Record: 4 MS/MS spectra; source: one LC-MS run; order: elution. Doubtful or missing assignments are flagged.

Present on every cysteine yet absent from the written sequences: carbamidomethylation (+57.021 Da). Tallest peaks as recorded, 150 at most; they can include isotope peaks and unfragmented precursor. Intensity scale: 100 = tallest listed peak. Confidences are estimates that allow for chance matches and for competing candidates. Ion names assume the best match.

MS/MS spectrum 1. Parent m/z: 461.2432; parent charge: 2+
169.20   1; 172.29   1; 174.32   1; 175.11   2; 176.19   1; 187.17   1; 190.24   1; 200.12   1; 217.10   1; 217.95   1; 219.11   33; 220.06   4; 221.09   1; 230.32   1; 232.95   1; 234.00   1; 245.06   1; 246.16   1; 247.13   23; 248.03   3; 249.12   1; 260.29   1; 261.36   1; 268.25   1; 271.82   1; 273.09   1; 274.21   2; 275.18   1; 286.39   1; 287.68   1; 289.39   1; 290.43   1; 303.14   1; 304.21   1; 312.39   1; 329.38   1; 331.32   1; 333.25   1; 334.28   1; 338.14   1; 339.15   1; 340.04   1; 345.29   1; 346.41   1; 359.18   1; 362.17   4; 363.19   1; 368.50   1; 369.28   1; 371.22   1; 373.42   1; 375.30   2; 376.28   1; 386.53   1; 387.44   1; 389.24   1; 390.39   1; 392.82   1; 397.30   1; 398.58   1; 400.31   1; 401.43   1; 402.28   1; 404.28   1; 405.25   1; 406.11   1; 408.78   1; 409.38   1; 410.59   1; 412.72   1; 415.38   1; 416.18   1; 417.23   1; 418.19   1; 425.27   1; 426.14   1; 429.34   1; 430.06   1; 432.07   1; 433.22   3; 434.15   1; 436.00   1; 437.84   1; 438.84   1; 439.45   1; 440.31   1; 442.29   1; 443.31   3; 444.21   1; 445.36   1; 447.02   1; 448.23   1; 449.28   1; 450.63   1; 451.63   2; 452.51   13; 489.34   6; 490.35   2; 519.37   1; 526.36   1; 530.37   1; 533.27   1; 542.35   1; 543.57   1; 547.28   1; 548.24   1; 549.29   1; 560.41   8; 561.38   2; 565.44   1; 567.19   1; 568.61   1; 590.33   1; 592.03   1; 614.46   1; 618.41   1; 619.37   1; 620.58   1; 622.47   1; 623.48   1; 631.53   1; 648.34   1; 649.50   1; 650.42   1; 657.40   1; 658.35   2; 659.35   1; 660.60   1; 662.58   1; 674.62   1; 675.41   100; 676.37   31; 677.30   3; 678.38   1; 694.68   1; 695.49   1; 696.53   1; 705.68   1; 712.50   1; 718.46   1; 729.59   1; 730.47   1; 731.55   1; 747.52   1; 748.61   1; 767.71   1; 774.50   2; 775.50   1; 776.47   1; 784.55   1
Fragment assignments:
ion	m/z
a2	219.11
b2	247.13
b3	362.17
b3 iso1	363.19
b4	433.22
b4 iso1	434.15
parent-H2O^2+	452.51
y4	489.34
y4 iso1	490.35
y5	560.41
y5 iso1	561.38
y6-NH3	658.35
y6-NH3 iso1	659.35
y6	675.41
y6 iso1	676.37
y7	774.50
y7 iso1	775.50
Best candidate: FVDANTVR
Confidence in the match: very strong
Monoisotopic mass: 920.4716 Da
Protein: Dihydrolipoyl dehydrogenase (HNR31_000918, A0A7W0BXL3)
Protein's organism: Thermaerobacillus caldiproteolyticus
Order taken from the database: N5-R8

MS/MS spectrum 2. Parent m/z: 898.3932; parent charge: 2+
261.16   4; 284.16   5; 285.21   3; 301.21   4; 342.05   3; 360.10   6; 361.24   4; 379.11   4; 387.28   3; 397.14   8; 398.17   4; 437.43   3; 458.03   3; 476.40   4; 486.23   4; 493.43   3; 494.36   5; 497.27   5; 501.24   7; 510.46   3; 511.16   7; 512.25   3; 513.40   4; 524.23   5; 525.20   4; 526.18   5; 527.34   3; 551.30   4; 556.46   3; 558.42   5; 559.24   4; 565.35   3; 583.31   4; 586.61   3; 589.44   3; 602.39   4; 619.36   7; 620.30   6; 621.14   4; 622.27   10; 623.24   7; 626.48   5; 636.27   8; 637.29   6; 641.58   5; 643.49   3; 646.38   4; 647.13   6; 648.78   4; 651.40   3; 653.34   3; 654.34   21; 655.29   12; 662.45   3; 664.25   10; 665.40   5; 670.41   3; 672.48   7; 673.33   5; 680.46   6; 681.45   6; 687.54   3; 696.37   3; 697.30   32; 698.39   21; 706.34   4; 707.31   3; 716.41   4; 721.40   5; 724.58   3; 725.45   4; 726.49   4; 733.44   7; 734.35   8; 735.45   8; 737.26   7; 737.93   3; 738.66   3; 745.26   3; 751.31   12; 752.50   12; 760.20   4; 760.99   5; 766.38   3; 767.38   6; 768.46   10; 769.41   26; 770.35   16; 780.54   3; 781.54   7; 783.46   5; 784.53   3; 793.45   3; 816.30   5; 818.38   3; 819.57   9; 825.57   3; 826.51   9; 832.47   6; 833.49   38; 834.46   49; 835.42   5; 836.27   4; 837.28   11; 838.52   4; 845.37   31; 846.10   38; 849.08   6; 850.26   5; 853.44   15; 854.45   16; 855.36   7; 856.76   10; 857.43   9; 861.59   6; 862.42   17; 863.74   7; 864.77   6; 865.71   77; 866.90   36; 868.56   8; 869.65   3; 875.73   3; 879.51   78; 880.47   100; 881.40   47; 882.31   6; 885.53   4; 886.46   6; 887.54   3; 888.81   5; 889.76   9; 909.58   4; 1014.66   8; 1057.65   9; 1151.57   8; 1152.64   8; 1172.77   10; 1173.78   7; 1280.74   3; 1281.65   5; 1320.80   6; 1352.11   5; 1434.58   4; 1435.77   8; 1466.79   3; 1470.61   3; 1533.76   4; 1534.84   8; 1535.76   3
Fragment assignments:
ion	m/z
y2	261.16
a4	301.21
y3	360.10
a6	486.23
b6-NH3	497.27
y5	622.27
y6	737.26
b10	1057.65
y9	1151.57
b13	1434.58
b14	1533.76
Best candidate: SAVANAEHNYDM[+15.9949]DVNK at M+2
Confidence in the match: very weak

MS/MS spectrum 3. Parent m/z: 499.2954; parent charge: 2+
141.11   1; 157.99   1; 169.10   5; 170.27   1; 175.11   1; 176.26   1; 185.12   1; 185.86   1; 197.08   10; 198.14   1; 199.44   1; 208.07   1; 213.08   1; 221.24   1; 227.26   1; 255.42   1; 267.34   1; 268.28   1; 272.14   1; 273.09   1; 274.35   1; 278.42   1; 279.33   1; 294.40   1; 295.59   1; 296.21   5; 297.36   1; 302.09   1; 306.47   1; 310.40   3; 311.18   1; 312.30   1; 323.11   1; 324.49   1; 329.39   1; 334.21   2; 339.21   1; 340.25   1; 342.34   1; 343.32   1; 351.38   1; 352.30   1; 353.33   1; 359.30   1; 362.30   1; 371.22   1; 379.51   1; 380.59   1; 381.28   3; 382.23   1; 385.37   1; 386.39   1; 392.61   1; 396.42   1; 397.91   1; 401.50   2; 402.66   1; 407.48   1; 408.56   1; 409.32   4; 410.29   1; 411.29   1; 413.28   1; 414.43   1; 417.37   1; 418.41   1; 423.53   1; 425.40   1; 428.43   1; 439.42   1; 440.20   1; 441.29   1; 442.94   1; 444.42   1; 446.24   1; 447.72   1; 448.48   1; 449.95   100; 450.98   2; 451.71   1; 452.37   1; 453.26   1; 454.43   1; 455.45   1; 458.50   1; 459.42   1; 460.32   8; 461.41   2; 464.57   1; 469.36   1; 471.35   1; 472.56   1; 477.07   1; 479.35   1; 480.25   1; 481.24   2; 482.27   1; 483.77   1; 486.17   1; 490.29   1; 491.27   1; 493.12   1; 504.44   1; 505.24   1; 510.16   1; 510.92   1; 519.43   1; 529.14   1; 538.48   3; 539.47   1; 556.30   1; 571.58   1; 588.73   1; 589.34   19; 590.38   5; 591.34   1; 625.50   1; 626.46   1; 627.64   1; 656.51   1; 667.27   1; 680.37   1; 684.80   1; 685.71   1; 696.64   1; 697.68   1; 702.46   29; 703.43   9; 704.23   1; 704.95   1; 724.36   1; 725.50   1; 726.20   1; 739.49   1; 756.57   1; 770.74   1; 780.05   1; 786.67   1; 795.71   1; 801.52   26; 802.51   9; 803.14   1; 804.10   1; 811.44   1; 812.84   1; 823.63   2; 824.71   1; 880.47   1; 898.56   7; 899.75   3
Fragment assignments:
ion	m/z
a2	169.10
b2	197.08
b3	296.21
a4	381.28
b4	409.32
b4 iso1	410.29
y7^2+	449.95
y3	460.32
y3 iso1	461.41
b5	538.48
b5 iso1	539.47
y4	589.34
y4 iso1	590.38
y5	702.46
y5 iso1	703.43
y6	801.52
y6 iso1	802.51
y7	898.56
y7 iso1	899.75
Best candidate: VPVLEWVR
Confidence in the match: very strong
Monoisotopic mass: 996.5757 Da
Protein: Hydrolase (HNR31_001920, A0A7V9Z6U1)
Protein's organism: Thermaerobacillus caldiproteolyticus
Order taken from the database: W6-R8

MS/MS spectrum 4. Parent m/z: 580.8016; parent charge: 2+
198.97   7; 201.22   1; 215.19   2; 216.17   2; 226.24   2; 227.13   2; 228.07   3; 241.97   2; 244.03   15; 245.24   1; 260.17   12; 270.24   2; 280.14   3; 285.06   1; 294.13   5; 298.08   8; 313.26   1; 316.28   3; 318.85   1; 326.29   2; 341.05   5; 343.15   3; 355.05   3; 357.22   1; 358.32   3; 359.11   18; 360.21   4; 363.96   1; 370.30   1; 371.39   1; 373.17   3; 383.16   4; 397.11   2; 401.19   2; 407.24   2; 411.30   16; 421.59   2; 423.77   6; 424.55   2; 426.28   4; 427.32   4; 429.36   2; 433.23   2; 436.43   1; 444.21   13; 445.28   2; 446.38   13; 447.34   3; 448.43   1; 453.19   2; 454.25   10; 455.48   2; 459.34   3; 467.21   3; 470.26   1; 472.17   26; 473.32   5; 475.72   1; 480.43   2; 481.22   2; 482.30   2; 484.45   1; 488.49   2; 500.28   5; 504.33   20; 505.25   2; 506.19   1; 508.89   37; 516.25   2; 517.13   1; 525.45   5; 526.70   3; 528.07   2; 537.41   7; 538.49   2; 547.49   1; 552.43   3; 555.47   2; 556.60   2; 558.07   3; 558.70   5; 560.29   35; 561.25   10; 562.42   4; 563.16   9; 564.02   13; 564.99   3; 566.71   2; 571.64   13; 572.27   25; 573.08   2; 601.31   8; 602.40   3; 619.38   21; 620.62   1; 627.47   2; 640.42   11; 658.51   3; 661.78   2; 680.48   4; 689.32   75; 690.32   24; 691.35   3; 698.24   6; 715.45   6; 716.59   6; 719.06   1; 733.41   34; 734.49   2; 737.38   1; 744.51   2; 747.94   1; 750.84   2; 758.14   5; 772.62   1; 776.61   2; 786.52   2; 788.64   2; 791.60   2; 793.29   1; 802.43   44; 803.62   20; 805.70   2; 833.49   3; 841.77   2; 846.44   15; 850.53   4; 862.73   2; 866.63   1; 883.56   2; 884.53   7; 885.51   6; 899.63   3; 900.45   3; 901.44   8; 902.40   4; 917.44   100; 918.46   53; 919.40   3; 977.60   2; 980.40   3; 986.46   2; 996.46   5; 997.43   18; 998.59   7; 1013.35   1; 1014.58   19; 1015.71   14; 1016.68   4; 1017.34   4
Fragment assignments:
ion	m/z
b3	244.03
y2	260.17
b4-H2O	341.05
b4	359.11
b4 iso1	360.21
a5	444.21
y3	446.38
y3 iso1	447.34
b5-H2O	454.25
b5	472.17
b5 iso1	473.32
y8^2+	508.89
y4	560.29
y4 iso1	561.25
parent-H2O^2+	571.64
b6	601.31
b6 iso1	602.40
y5	689.32
y5 iso1	690.32
b7-NH3	698.24
y6	802.43
y6 iso1	803.62
y7-NH3	900.45
b8	901.44
b8 iso1	902.40
y7	917.44
y7 iso1	918.46
b9-H2O	996.46
b9-NH3	997.43
b9	1014.58
b9 iso1	1015.71
Best candidate: SGVDLENWLK
Confidence in the match: very strong
Monoisotopic mass: 1159.5873 Da
Protein: carbonic anhydrase (HNR31_000656, A0A7V9Z4J8)
Protein's organism: Thermaerobacillus caldiproteolyticus
Order taken from the database: S1-G2

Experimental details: Organism: Thermaerobacillus caldiproteolyticus. Proteolysis was carried out with trypsin. Spectra were acquired by CID fragmentation; the instrument was LTQ Orbitrap Elite. Fragments were measured at unit resolution, so match them within 0.5 m/z.